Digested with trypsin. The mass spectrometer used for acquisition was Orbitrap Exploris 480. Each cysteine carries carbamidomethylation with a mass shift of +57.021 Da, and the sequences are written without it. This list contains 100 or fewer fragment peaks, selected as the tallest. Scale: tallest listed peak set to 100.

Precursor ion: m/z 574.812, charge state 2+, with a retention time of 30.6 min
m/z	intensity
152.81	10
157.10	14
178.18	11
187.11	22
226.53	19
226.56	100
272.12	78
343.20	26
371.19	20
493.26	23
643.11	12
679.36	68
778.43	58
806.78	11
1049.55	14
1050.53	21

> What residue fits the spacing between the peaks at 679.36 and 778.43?
The separation is 99.07, consistent with valine (V) at residue mass 99.07.

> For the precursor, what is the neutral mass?
1147.609 Da, i.e. (m/z − 1.00728) × 2.

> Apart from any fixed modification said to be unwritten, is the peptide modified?
No.

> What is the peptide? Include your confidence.
1) VGDVVSVTGSTK: 99%

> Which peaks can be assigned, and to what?
m/z 157.10: b2
m/z 187.11: int. VS
m/z 272.12: b3
m/z 343.20: a4
m/z 371.19: b4
m/z 493.26: y5
m/z 679.36: y7
m/z 778.43: y8
m/z 1049.55: y11

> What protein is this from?
DUF5666 domain-containing protein (CBS1_07550, A0ABX5QT40), residues 427 to 438.

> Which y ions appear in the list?
y5, y7, y8 and y11.

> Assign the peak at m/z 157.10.
Peak at m/z 157.10, assigned b2: the first 2 residues (VG), charge 1+.

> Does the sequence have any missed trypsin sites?
No, none.